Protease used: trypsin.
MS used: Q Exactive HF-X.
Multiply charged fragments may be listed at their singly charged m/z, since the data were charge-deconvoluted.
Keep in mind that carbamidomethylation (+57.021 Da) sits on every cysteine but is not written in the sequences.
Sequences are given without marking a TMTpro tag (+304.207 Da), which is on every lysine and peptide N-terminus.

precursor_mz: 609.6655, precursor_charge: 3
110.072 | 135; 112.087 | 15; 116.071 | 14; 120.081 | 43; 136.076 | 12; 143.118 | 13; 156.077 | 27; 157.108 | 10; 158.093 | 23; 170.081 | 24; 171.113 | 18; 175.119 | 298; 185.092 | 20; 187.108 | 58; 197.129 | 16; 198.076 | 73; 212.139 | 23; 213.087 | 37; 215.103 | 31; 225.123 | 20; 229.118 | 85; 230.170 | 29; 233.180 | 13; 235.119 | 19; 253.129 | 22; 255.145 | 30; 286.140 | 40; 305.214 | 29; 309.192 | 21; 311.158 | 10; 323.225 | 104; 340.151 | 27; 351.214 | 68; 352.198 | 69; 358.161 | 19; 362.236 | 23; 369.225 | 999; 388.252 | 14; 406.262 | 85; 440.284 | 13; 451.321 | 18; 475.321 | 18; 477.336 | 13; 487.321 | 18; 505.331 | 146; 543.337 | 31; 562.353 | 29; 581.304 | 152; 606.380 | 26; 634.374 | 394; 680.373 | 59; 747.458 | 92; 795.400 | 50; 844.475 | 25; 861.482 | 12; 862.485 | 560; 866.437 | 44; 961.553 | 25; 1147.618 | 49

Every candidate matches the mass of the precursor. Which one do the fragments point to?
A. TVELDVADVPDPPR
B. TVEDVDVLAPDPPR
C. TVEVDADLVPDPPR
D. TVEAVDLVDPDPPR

A fits best.

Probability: 99%
Ions assigned: 175.119 y1; 369.225 y3; 581.304 y5; 680.373 y6; 795.400 y7; 866.437 y8; 406.262 b1; 505.331 b2; 634.374 b3; 747.458 b4; 862.485 b5; 961.553 b6; 1147.618 b8; 157.108 y1-H2O; 158.093 y1-NH3; 255.145 y2-NH3; 351.214 y3-H2O; 352.198 y3-NH3; 487.321 b2-H2O; 844.475 b5-H2O; 477.336 a2; 606.380 a3; 143.118 internal-VA-CO; 171.113 internal-VA; 185.092 internal-PD-CO; 187.108 internal-DV-CO; 197.129 internal-VP; 213.087 internal-PD; 215.103 internal-DV; 229.118 internal-VE; 286.140 internal-DVA; 340.151 internal-ELD-H2O; 358.161 internal-ELD; 112.087 R-NH3 immonium; 305.214 whole tag